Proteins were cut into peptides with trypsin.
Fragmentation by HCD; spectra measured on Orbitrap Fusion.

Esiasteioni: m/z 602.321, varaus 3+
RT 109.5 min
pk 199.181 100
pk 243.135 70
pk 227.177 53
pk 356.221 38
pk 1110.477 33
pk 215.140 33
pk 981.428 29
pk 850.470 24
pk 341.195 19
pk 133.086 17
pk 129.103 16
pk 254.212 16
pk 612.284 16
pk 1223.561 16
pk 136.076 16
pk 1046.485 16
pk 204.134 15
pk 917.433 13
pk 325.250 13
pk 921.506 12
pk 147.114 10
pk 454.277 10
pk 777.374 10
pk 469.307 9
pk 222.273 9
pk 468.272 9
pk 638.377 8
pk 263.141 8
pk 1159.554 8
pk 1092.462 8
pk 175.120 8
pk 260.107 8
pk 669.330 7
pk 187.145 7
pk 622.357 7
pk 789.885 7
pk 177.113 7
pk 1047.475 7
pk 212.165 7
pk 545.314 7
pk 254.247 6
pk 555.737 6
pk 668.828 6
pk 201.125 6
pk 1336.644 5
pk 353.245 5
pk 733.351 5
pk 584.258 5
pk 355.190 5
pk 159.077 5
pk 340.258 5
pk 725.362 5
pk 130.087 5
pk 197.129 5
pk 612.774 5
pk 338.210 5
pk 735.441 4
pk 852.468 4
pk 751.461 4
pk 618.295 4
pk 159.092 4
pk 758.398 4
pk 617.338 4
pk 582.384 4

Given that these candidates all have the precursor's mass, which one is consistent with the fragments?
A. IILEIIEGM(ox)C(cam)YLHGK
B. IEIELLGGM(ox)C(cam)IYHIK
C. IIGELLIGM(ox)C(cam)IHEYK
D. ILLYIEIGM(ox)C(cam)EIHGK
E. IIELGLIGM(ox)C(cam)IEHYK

Option A. b and y ion matches: 19 for A, 4 for B, 3 for C, 8 for D and 8 for E.

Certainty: firm, 99%
Assigned peaks: 129.103 -> y1-H2O; 130.087 -> y1-NH3; 136.076 -> Imm-Y; 147.114 -> y1; 199.181 -> a2; 204.134 -> y2; 215.140 -> internal LE-CO; 227.177 -> b2; 243.135 -> internal LE; 338.210 -> internal ILE-H2O; 340.258 -> b3; 341.195 -> y3; 356.221 -> internal ILE; 454.277 -> y4; 469.307 -> b4; 555.737 -> y9 2+; 582.384 -> b5; 612.284 -> y10 2+; 617.338 -> y5; 668.828 -> y11 2+; 669.330 -> y11 2+ isotope; 733.351 -> y12 2+; 777.374 -> y6; 789.885 -> y13 2+; 917.433 -> y8-CH4SO; 981.428 -> y8; 1092.462 -> y9-H2O; 1110.477 -> y9; 1159.554 -> y10-CH4SO; 1223.561 -> y10; 1336.644 -> y11